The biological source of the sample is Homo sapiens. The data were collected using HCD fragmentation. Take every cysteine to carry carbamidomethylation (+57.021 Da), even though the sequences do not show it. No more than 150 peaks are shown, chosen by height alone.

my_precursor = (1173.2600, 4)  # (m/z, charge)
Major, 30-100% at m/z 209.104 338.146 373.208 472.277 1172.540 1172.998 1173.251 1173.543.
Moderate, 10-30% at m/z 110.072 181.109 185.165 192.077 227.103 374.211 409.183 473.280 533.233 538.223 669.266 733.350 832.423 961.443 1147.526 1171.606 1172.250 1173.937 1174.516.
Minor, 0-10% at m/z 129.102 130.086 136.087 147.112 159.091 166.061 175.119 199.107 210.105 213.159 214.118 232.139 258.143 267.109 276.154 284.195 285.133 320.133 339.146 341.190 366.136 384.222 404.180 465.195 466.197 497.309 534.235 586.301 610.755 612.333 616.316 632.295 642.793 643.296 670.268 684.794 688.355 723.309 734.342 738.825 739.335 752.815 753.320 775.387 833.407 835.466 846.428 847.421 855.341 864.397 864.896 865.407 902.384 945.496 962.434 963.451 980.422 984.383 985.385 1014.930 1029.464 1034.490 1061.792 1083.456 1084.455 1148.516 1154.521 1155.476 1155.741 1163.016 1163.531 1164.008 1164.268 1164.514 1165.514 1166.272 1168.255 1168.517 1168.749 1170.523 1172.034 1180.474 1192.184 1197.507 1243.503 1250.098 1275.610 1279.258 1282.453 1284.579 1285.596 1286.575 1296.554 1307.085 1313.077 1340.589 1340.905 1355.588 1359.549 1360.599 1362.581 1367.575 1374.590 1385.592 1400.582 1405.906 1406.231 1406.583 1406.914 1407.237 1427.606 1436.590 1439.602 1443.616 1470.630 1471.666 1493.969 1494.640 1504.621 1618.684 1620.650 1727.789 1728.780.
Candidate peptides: {"HEAEM(ox)WEVHFHPSNPEHLFTCSEDGSLWHWDASTDVPEK": "highly likely"}
Modified residues: oxidation on M5 | Calculated mass: 4689.0026 Da | Mass error: +1.8 ppm | Share of listed intensity explained: 30% | Bond coverage: 13 of 38 | Protein: Nucleoporin Nup43 (NUP43, Q8NFH3) | Protein positions: 260-298 | Order not fixed by the main ion series: H1-E2, E4-D24, G25-W28, T34-D35
Peaks accounted for:
imm. H	110.07
y1-H2O	129.10
y1-NH3	130.09
y1	147.11
imm. W	159.09
y2-H2O	258.14
b2	267.11
y2	276.15
b3-H2O	320.13
b3	338.15
b3 iso1	339.15
y3	373.21
y3 iso1	374.21
y4	472.28
y4 iso1	473.28
y11++	642.79
y11++ iso1	643.30
y6	688.36
y7	775.39
y8	846.43
y15++	864.40
y15++ iso1	864.90
y9	961.44
y10	1147.53
prec-H2O++++	1168.75
prec++++	1173.25
y11	1284.58
b11-CH4SO	1385.59
y15	1727.79
y15 iso1	1728.78